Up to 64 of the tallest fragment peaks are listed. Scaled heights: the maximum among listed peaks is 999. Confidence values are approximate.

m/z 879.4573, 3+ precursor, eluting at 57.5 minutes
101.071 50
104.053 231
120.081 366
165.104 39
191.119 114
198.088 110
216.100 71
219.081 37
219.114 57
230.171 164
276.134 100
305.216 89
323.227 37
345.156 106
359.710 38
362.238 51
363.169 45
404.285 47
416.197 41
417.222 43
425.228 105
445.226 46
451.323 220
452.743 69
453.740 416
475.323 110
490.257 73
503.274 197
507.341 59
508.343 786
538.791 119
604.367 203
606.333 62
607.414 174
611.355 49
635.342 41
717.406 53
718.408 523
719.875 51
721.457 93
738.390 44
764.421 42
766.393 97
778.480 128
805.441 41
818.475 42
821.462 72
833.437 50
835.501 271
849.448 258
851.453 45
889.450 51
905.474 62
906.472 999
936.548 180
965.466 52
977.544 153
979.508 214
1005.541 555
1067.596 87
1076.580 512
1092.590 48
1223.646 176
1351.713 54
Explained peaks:
101.071: imm. Q
104.053: imm. M
120.081: imm. F
191.119: internal-AF-CO
198.088: internal-QS-H2O
216.100: internal-QS
219.081: internal-SM
219.114: internal-AF
276.134: internal-FQ
305.216: intact tag
345.156: internal-FQS-H2O
362.238: b1
363.169: internal-FQS
451.323: y1
475.323: b2
508.343: y2
604.367: b3
607.414: y3
718.408: b4
721.457: y4
778.480: y5
818.475: y6-NH3
835.501: y6
849.448: b5
889.450: b6-NH3
906.472: b6
936.548: y7
977.544: a7
1005.541: b7
1067.596: y8
1076.580: b8
1223.646: b9
1351.713: b10
Candidate: [TMTpro]-GLENMGVAFQSMMTGGNVGK[TMTpro], 99%
Elemental formula: C100[13C]14H188N26[15N]4O34S3; Monoisotopic mass: 2635.3417 Da; Error: +3.2 ppm; Bond coverage: 18 of 19; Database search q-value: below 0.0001; Species: Mus musculus; Measured neutral mass: 2635.350 Da; Order not fixed by the main ion series: S11-M12

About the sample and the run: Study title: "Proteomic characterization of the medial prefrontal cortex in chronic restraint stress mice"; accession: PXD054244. Sample: Mus musculus. Experimental condition: material: medial prefrontal cortex. The digesting enzyme was trypsin. Note that the instrument was Orbitrap Fusion Lumos.